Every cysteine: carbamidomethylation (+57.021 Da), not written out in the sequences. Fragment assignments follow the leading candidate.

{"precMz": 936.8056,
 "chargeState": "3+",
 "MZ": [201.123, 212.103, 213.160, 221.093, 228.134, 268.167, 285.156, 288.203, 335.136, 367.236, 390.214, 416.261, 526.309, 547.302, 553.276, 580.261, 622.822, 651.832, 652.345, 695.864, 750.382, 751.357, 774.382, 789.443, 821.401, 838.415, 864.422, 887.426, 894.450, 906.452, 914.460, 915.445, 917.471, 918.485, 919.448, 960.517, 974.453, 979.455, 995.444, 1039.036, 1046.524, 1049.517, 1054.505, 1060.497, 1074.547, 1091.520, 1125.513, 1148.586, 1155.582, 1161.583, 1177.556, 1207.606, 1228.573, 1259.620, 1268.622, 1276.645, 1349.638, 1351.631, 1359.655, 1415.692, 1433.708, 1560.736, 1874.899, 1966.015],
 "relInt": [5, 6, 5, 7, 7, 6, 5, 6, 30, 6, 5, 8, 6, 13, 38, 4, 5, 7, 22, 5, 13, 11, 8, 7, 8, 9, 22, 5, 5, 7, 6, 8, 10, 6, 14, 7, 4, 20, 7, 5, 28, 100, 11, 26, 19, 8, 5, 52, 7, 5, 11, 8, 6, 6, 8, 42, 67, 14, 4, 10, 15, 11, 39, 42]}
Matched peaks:
1049.517: y8
1148.586: y9
1276.645: y10
553.276: y4
864.422: b8
652.345: y5
1074.547: b10
1433.708: b14
917.471: y7-H2O
1415.692: b14-H2O
838.415: y6
821.401: y6-NH3
228.134: int(VQ)
212.103: b2
1259.620: y10-NH3
390.214: y3
285.156: int(GVQ)
201.123: int(LS)
1161.583: b11
1359.655: b13-NH3
Best hit: [Carbamyl]-APSDLSHLPISNTGVQVNPWVYSQR
Chance of being right: 65%
Other candidates: something unlisted [35%]

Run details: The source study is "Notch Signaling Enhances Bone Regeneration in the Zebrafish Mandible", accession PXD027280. Organism: Danio rerio. Sample details: material: regenerating mandible tissue. Enzyme used for proteolysis: trypsin. The mass spectrometer used for acquisition was Q Exactive HF. Where isotope peaks gave a fragment's charge, it was converted to its singly charged m/z.